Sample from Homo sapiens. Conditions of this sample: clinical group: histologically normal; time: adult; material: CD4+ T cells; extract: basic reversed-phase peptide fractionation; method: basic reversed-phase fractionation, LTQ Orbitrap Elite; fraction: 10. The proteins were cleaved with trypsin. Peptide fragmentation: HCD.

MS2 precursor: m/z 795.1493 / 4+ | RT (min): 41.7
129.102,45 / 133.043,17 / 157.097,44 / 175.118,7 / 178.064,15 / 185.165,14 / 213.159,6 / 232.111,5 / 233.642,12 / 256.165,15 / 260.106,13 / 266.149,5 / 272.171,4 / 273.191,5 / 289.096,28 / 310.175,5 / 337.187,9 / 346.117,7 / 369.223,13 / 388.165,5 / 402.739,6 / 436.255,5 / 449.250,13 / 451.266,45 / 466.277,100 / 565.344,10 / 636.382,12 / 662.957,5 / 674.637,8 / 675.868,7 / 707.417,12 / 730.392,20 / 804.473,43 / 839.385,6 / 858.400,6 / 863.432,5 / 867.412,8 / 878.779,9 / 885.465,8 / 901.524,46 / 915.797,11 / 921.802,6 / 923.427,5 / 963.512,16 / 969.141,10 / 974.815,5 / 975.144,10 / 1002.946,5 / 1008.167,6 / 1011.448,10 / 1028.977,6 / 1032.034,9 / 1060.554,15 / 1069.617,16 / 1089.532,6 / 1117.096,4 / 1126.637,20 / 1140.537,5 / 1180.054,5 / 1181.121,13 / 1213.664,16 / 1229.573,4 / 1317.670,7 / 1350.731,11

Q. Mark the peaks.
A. {"129.10": "a1", "133.04": "imm. C(cam)", "157.10": "b1", "175.12": "y1", "232.11": "int VC(+57.02)-CO", "233.64": "y4++", "256.17": "b2", "260.11": "int VC(+57.02)", "266.15": "int PAP", "272.17": "y2", "289.10": "int C(+57.02)Q", "337.19": "int APPA", "346.12": "int C(+57.02)QG", "369.22": "y3", "388.17": "int VC(+57.02)Q", "402.74": "y8++", "436.26": "int PPAAV", "449.25": "y4-NH3", "451.27": "y9++", "466.28": "y4", "565.34": "y5", "636.38": "y6", "675.87": "y14++", "707.42": "y7", "804.47": "y8", "878.78": "y28+++", "885.47": "y18++", "901.52": "y9", "963.51": "y20++", "974.82": "y30+++", "975.14": "y30+++ iso1", "1032.03": "y21++", "1060.55": "y22++", "1069.62": "y11", "1117.10": "y23++", "1126.64": "y12", "1181.12": "y25++", "1213.66": "y13", "1317.67": "y28++", "1350.73": "y14"}

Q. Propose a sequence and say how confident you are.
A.
1. (+43.01)-LVC(+57.02)QGSEGALGHGVGPHQHSGPAPPAAVPPPR | almost certain

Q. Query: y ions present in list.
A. y1, y2, y3, y4, y5, y6, y7, y8, y9, y11, y12, y13, y14, y18, y20, y21, y22, y23, y25, y28 and y30.

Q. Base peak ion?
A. At m/z 466.277 the ion is y4, which denotes the last 4 residues (PPPR), charge 1+.

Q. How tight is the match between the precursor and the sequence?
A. Computed m/z 795.1494, giving -0.2 ppm error.